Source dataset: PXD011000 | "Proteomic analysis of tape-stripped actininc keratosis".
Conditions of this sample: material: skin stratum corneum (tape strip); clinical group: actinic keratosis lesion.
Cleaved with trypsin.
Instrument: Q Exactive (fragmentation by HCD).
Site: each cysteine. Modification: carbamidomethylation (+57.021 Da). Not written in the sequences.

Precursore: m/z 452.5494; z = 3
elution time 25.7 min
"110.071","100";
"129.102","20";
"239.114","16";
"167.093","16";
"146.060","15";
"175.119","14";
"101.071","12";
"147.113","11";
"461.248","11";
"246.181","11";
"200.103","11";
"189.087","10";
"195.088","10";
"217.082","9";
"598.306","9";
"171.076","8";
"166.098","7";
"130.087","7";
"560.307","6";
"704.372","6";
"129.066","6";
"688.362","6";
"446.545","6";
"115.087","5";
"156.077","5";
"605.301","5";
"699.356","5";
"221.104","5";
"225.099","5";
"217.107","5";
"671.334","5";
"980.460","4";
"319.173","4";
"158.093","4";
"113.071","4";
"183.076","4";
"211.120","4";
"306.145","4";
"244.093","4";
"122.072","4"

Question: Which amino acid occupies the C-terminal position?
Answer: R (arginine).

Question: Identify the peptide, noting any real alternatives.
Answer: HTHSGHTHSQAR, probability 99%

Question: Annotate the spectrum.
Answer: Q immonium = 101.071; H immonium = 110.071; y1-NH3 = 158.093; internal-GH-CO = 167.093; y1 = 175.119; internal-GH = 195.088; internal-QA = 200.103; a2 = 211.120; b2-H2O = 221.104; internal-HS = 225.099; b2 = 239.114; prec-H2O+++ = 446.545; y4 = 461.248; y5 = 598.306; y6 = 699.356; y9 = 980.460